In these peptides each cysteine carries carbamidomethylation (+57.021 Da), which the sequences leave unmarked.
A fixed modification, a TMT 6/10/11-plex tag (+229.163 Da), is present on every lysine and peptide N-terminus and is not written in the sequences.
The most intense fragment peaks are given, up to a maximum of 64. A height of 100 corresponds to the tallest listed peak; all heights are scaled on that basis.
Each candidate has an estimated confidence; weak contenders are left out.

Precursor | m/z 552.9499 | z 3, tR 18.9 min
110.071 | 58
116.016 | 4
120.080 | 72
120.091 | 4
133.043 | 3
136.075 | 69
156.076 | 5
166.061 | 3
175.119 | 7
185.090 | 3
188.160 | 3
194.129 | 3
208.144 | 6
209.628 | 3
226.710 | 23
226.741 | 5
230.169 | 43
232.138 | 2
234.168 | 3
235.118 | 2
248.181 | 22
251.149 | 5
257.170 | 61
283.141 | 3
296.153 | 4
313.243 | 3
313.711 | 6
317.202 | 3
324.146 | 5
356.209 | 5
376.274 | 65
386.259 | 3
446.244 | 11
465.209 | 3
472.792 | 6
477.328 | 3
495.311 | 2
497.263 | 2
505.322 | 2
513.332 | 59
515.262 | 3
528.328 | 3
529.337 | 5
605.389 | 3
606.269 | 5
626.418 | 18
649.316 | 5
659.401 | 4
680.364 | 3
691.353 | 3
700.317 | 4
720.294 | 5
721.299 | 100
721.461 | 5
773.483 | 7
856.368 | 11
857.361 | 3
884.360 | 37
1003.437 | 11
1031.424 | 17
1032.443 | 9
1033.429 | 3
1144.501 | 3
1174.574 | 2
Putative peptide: SECDYFLHK (99%)
Chemical formula: C69[13C]8H115N15[15N]2O21S; Theoretical neutral mass: 1655.8383 Da; Error: -6.3 ppm; Backbone bonds with an ion: 8 of 8
Annotation:
110.071: Imm-H
120.080: Imm-F
133.043: Imm-C(cam)
136.075: Imm-Y
230.169: cleaved tag
251.149: int LH
257.170: y2++
313.711: y3++
317.202: b1+
376.274: y1+
446.244: b2+
513.332: y2+
606.269: b3+
626.418: y3+
721.299: b4+
773.483: y4+
856.368: a5+
857.361: a5+ M+1
884.360: b5+
1003.437: a6+
1031.424: b6+
1032.443: b6+ M+1
1033.429: b6+ M+2
1144.501: b7+

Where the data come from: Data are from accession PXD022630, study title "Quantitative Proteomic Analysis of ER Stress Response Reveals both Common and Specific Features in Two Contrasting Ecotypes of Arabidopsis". The biological source of the sample is Arabidopsis thaliana. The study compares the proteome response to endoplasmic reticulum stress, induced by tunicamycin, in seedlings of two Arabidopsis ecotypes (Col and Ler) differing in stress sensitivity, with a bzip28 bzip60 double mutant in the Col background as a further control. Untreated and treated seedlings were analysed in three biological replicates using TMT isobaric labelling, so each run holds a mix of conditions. Sample conditions: material: whole seedlings. Enzyme used for proteolysis: trypsin. Run on Q Exactive, fragmented with HCD.